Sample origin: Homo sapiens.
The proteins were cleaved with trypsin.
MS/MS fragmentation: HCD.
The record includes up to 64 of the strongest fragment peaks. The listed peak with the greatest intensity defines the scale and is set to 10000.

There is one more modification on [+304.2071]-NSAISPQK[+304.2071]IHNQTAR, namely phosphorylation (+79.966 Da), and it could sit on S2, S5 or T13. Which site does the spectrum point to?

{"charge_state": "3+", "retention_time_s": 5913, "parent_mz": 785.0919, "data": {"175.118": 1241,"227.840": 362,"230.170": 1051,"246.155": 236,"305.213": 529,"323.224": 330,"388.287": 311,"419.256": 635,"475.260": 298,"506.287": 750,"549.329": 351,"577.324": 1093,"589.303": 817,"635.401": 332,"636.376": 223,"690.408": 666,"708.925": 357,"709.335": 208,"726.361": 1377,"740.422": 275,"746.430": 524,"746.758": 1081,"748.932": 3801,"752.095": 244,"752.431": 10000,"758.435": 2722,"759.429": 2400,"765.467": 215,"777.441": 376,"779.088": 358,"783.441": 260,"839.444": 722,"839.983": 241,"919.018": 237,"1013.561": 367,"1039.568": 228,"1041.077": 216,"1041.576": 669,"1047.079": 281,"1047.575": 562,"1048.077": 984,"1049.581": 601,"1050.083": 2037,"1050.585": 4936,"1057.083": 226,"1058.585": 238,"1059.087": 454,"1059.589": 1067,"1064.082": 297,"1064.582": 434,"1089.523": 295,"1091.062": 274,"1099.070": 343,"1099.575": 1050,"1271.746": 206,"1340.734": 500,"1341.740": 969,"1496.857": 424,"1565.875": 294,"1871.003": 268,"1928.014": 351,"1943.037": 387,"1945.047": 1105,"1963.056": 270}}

With the modification on S5 there is a fit to b2+ at 506.287, b3+ at 577.324 and b4+ at 690.408; with it on S2 there is not. y5+ at 589.303, y6+ at 726.361 and y10++ at 748.932: consistent with S5, not with T13. The modified site is S5, giving [+304.2071]-NSAIS[+79.9663]PQK[+304.2071]IHNQTAR.

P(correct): 99%
Identified fragments:
ion	m/z
y1+	175.118
y2+	246.155
cleaved tag	305.213
b1+	419.256
y4+	475.260
b2+	506.287
a3+	549.329
b3+	577.324
y5+	589.303
y8++	636.376
b4+	690.408
b8-H3PO4++	708.925
y6-NH3+	709.335
y6+	726.361
y10-NH3++	740.422
y10++	748.932
p-H3PO4+++	752.431
b5-H3PO4+	759.429
b9-H3PO4++	765.467
p-H2O+++	779.088
y11-H3PO4++	783.441
y7+	839.444
y12-H3PO4++	839.983
y14-H3PO4++	919.018
y8+	1271.746
y10+	1496.857
y11-H3PO4+	1565.875